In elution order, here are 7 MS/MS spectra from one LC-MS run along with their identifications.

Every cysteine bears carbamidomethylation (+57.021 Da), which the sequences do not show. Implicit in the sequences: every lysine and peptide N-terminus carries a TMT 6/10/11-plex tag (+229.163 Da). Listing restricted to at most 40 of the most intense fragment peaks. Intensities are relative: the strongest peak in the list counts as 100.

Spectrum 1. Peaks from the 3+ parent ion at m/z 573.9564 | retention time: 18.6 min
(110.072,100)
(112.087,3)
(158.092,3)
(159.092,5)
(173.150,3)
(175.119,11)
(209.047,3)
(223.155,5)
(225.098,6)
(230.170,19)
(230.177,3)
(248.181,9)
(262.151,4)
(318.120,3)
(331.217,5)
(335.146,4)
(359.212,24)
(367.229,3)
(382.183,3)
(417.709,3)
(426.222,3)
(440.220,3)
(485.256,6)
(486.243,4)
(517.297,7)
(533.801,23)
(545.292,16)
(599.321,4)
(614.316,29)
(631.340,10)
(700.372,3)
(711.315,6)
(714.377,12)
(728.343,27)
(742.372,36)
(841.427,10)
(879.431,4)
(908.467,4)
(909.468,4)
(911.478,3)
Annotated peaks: 110.072 imm(H), 112.087 imm(R-NH3), 158.092 y1-NH3, 159.092 imm(W), 175.119 y1, 225.098 SH internal, 230.170 tag ion, 262.151 y2, 331.217 a1, 335.146 S(-h2o)QH internal, 359.212 b1, 382.183 y3-NH3, 440.220 b5 2+, 486.243 y4, 517.297 a2, 545.292 b2, 614.316 b3, 711.315 y7-NH3, 714.377 a4, 728.343 y7, 742.372 b4, 841.427 y8, 879.431 b5
Best match: EWS(-h2o)QHINGASHSR (very likely)
Modifications: dehydration on S3 | Calculated mass: 1718.8440 Da | Matched intensity: 79% | Bond coverage: 9 of 12 | Source protein: Matrin-3 (MATR3, P43243) | Species: Homo sapiens

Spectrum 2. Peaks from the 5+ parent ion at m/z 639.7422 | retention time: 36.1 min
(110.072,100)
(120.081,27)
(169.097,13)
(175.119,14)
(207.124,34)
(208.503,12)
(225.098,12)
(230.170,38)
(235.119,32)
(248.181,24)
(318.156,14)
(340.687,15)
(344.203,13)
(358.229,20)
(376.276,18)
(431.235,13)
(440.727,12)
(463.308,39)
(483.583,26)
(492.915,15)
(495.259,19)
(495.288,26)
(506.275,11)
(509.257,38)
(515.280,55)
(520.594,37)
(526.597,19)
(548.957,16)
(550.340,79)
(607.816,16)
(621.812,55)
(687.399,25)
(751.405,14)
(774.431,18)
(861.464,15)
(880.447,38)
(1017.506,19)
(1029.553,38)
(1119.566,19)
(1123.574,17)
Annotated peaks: 110.072 imm(H), 120.081 imm(F), 169.097 PA internal, 207.124 HP-CO internal, 225.098 SH internal, 230.170 tag ion, 235.119 HP internal, 340.687 b4 2+, 344.203 y4 2+, 358.229 b1, 376.276 y1, 431.235 y6 2+, 440.727 b6 2+, 463.308 y2, 492.915 b11 3+, 495.288 b2, 506.275 y8-H2O 2+, 509.257 b7 2+, 515.280 y8 2+, 526.597 b12 3+, 550.340 y3, 621.812 b9 2+, 687.399 y4, 751.405 b5, 774.431 y5, 861.464 y6, 880.447 b6, 1017.506 b7, 1029.553 y8
Best match: QHQGAEHPQPHTLFVGGLPASSHSSK as its M+2 isotope (near certain)
Modifications: only the fixed ones | Calculated mass: 3191.6630 Da | Matched intensity: 80% | Bond coverage: 16 of 25 | Source protein: Laminin subunit alpha-5 (LAMA5, O15230) | Species: Homo sapiens

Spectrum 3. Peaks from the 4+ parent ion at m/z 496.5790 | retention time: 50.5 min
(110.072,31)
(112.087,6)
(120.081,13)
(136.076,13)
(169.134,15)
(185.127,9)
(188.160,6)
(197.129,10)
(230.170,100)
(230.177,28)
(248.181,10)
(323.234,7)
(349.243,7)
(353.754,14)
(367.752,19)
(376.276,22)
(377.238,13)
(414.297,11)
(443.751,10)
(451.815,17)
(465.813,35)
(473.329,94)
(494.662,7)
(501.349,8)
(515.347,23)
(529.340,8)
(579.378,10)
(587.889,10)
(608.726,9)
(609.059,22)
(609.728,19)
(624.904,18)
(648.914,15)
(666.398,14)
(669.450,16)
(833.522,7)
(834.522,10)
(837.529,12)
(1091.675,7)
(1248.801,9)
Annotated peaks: 112.087 imm(R-NH3), 120.081 imm(F), 169.134 PV-CO internal, 197.129 PV internal, 230.170 tag ion, 349.243 a1, 367.752 b2 2+, 376.276 y1, 377.238 b1, 465.813 b4 2+, 473.329 y2, 515.347 b5 2+, 579.378 b6 2+, 624.904 y9 2+, 648.914 b7-NH3 2+, 669.450 y4, 1248.801 y9
Best match: FKPVVQRPVPK as its M+1 isotope (near certain)
Modifications: only the fixed ones | Calculated mass: 1981.2809 Da | Matched intensity: 60% | Bond coverage: 8 of 10 | Source protein: Protein cordon-bleu (COBL, O75128) | Species: Homo sapiens

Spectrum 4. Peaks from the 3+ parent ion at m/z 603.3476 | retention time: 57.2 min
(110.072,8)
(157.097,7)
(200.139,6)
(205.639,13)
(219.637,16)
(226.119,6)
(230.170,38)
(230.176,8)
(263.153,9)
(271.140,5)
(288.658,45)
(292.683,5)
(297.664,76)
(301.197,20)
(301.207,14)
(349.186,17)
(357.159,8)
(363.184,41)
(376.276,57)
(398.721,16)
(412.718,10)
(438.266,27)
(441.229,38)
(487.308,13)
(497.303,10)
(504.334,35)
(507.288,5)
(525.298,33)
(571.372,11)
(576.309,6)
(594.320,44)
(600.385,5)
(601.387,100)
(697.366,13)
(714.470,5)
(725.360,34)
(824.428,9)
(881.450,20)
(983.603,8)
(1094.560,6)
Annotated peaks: 110.072 imm(H), 157.097 VG internal, 219.637 b2 2+, 226.119 PQ internal, 230.170 tag ion, 263.153 b3 2+, 271.140 GVN internal, 288.658 b4-H2O 2+, 292.683 y3-NH3 2+, 297.664 b4 2+, 301.197 y3 2+, 301.207 b1, 357.159 S(-h2o)MVG internal, 363.184 b5 2+, 376.276 y1, 412.718 b6 2+, 438.266 b2, 441.229 b7 2+, 487.308 y2-NH3, 497.303 a3, 504.334 y2, 507.288 b3-H2O, 525.298 b3, 576.309 b4-H2O, 594.320 b4, 601.387 y3, 697.366 a5, 714.470 y4, 725.360 b5, 824.428 b6, 881.450 b7, 1094.560 b9
Best match: AHSS(-h2o)MVGVNLPQK (very likely)
Modifications: dehydration on S4 | Calculated mass: 1807.0180 Da | Matched intensity: 90% | Bond coverage: 11 of 12 | Source protein: Phosphoglycerate kinase 1 (PGK1, P00558) | Species: Homo sapiens

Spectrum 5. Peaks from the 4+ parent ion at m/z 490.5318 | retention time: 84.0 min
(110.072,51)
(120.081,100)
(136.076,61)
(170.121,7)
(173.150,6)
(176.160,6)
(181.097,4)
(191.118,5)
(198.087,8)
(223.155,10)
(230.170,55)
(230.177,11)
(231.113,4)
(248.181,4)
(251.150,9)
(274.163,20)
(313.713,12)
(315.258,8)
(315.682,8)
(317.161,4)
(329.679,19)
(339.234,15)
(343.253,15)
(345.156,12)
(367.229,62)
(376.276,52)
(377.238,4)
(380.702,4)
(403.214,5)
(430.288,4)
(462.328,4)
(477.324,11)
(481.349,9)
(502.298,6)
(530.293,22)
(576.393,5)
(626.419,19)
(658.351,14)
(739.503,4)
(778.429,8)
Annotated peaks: 110.072 imm(H), 120.081 imm(F), 136.076 imm(Y), 198.087 AS(-h2o)G internal, 223.155 LH-CO internal, 230.170 tag ion, 251.150 LH internal, 313.713 y3 2+, 329.679 b3 2+, 339.234 a1, 345.156 FAS(-h2o)G internal, 367.229 b1, 376.276 y1, 403.214 b4 2+, 502.298 a2, 530.293 b2, 626.419 y3, 658.351 b3, 739.503 y4
Best match: HYQFAS(-h2o)GAFLHIK (very likely)
Modifications: dehydration on S6 | Calculated mass: 1958.0932 Da | Matched intensity: 78% | Bond coverage: 7 of 12 | Source protein: Programmed cell death 6-interacting protein (PDCD6IP, Q8WUM4) | Species: Homo sapiens

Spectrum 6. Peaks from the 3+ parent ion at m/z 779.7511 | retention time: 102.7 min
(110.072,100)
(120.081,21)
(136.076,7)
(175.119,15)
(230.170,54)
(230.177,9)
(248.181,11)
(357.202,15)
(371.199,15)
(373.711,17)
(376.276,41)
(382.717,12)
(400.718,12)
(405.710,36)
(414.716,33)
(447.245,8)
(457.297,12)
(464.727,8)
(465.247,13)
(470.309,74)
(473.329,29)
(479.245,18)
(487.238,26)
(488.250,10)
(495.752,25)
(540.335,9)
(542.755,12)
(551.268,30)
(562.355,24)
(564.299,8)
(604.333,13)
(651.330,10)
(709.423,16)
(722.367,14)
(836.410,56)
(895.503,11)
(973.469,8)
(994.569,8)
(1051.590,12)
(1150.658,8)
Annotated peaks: 110.072 imm(H), 120.081 imm(F), 136.076 imm(Y), 230.170 tag ion, 376.276 y1, 487.238 b7 2+, 542.755 b8-NH3 2+, 551.268 b8 2+, 562.355 y2, 564.299 b3, 651.330 b4, 709.423 y3, 722.367 b5, 836.410 b6, 895.503 y4, 973.469 b7
Best match: NGYSANHQVIQWFWK as its M+1 isotope (near certain)
Modifications: only the fixed ones | Calculated mass: 2335.2268 Da | Matched intensity: 51% | Bond coverage: 10 of 14 | Source protein: E3 ubiquitin-protein ligase NEDD4 (NEDD4, P46934) | Species: Homo sapiens

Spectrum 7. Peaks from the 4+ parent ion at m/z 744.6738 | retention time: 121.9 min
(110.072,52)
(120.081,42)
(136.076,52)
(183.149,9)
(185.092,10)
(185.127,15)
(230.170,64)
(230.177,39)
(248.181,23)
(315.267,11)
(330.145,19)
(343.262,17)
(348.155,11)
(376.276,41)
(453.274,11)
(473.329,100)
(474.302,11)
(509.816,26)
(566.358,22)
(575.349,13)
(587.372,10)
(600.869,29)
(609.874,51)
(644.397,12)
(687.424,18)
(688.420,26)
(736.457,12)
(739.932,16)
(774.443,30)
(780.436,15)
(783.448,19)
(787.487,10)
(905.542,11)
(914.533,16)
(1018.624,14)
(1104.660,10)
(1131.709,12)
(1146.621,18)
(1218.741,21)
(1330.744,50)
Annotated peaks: 136.076 imm(Y), 185.092 SP internal, 185.127 IA internal, 230.170 tag ion, 330.145 SPY-H2O internal, 348.155 SPY internal, 376.276 y1, 453.274 b6 2+, 473.329 y2, 509.816 b7 2+, 566.358 b8 2+, 587.372 y3, 600.869 b9-H2O 2+, 609.874 b9 2+, 688.420 y4, 739.932 b11 2+, 774.443 b12-H2O 2+, 783.448 b12 2+, 787.487 y5, 905.542 b6, 1018.624 b7, 1131.709 b8, 1218.741 b9
Best match: RYTIAALLSPYSYSTTAVVTNPK as its M+1 isotope (near certain)
Modifications: only the fixed ones | Calculated mass: 2973.6581 Da | Matched intensity: 63% | Bond coverage: 11 of 22 | Source protein: Transthyretin (TTR, P02766) | Species: Homo sapiens

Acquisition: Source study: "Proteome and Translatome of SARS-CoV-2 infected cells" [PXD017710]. Source species: Homo sapiens. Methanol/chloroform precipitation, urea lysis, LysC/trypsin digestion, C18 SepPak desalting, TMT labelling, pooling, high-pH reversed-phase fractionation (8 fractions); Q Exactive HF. Enzyme used for proteolysis: trypsin. How were the spectra acquired? On Q Exactive HF, using HCD.